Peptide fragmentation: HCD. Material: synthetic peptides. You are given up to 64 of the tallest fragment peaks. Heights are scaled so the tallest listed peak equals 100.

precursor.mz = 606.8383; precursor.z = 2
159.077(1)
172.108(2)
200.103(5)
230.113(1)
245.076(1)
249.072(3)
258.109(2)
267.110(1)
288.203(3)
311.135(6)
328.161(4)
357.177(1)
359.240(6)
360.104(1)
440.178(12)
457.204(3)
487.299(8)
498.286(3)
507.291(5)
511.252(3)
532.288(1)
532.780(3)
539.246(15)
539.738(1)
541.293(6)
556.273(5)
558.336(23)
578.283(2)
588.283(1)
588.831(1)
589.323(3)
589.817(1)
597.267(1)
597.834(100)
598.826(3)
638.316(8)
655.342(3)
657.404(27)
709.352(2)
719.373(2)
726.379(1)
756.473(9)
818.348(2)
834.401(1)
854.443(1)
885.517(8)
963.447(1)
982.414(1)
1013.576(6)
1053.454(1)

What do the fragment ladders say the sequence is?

The precursor is at m/z 606.8383, its charge is 2+, and its neutral mass is 1211.662 Da.

Reading the y ions from the C-terminus, with water plus a proton (19.018) as the start:
y2 288.203: +269.185 = a gap that could be L/I + R
y3 359.240: +71.037 = A
y4 487.299: +128.059 = Q
y5 558.336: +71.037 = A
y6 657.404: +99.068 = V
y7 756.473: +99.069 = V
y8 885.517: +129.044 = E
y9 1013.576: +128.059 = Q
Last y ion to whole peptide (MH+): 199.09 = a gap that could be A + Q

b ions in order from the N-terminus, measured from a proton (1.007):
b2 200.103: +199.096 = a gap that could be A + Q
b3 328.161: +128.058 = Q
b4 457.204: +129.043 = E
b5 556.273: +99.069 = V
b6 655.342: +99.069 = V
b7 726.379: +71.037 = A
b8 854.443: +128.064 = Q
What is left from the last b ion to MH+ less water: 340.22 = residues left unassigned

Combined: [gap 199.096]QEVVAQA[gap 269.185]. These steps give only the mass of each gap.

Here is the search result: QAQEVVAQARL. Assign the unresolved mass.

- QA: calculated 199.096, observed 199.096
- RL: calculated 269.185, observed 269.185
Its calculated mass is 1211.662 Da, and the precursor gives 1211.662.

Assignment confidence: 0.99
Marked peaks:
mz,ion
172.108,a2
200.103,b2
230.113,int. QE-CO
258.109,int. QE
288.203,y2
311.135,b3-NH3
328.161,b3
357.177,int. QEV
359.240,y3
440.178,b4-NH3
457.204,b4
487.299,y4
498.286,y9-H2O++
507.291,y9++
532.288,b10-H2O++
532.780,b10-NH3++
539.246,b5-NH3
541.293,b10++
556.273,b5
558.336,y5
597.834,prec-H2O++
638.316,b6-NH3
655.342,b6
657.404,y6
709.352,b7-NH3
726.379,b7
756.473,y7
854.443,b8
885.517,y8
1013.576,y9